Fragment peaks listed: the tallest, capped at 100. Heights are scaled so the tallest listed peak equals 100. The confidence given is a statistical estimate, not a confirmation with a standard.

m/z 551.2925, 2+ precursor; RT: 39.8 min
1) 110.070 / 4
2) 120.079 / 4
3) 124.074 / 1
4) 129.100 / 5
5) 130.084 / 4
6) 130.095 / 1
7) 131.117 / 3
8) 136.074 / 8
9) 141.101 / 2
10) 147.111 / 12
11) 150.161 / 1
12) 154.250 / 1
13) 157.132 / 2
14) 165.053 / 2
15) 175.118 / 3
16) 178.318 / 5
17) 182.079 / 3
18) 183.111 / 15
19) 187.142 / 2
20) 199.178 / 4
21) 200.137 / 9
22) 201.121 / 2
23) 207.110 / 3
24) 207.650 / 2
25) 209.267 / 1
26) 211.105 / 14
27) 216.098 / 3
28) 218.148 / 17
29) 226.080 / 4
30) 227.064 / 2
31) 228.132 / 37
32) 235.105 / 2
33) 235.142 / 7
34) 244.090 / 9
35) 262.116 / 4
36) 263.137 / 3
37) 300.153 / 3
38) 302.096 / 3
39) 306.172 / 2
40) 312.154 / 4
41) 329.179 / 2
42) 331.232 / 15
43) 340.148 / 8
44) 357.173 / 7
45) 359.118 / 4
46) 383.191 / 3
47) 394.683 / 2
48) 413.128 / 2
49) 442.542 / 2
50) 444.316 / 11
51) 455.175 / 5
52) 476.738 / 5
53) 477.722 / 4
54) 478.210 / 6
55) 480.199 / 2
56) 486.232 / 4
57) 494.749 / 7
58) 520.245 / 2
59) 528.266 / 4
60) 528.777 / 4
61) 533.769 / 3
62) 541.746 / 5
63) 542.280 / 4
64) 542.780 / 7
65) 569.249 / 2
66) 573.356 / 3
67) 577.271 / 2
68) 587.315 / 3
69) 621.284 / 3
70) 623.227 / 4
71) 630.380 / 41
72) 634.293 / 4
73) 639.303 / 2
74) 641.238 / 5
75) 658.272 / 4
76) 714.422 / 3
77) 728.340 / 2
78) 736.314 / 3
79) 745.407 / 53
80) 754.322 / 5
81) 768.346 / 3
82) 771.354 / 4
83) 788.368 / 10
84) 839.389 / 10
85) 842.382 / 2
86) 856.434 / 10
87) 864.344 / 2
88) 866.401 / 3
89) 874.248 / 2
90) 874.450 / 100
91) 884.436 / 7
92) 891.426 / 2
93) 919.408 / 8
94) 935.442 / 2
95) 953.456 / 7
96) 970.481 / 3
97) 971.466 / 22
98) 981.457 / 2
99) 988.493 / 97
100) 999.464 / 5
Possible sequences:
  INEDGELLAK: 99%
Calculated monoisotopic mass: 1100.5714 Da | Precursor mass error: -0.8 ppm | Explained intensity: 72% | Neutral mass: 1100.570 Da
Annotation: y1-H2O 129.100, y1-NH3 130.084, y1 147.111, a2 200.137, y2-NH3 201.121, b2-NH3 211.105, int(NE-CO) 216.098, y2 218.148, int(NE-H2O) 226.080, b2 228.132, int(NE) 244.090, int(GEL) 300.153, int(EDG) 302.096, a3 329.179, y3 331.232, b3-NH3 340.148, b3 357.173, int(NED) 359.118, y4 444.316, b4-NH3 455.175, y9-NH3++ 486.232, y9++ 494.749, precursor-H2O++ 542.280, precursor-NH3++ 542.780, y5 573.356, y6 630.380, b6-NH3 641.238, b6 658.272, y7 745.407, b7-NH3 754.322, b7 771.354, y8-H2O 856.434, y8 874.450, b8 884.436, y9-H2O 970.481, y9-NH3 971.466, y9 988.493

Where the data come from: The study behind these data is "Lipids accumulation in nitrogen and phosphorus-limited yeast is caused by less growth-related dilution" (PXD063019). Species listed for the study: Yarrowia lipolytica and Rhodotorula toruloides. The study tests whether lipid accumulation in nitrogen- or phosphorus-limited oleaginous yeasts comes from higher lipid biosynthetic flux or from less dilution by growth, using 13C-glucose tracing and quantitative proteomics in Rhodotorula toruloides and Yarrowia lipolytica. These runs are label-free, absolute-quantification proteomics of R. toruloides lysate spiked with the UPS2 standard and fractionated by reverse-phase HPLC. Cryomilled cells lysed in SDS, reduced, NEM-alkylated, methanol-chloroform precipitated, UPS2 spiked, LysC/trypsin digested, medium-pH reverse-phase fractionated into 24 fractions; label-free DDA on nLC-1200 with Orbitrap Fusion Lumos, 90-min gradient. Recorded for this sample: strain: IFO0880; material: cells; method: label-free data-dependent acquisition, Orbitrap Fusion Lumos. Protease: trypsin. Dissociation method: HCD.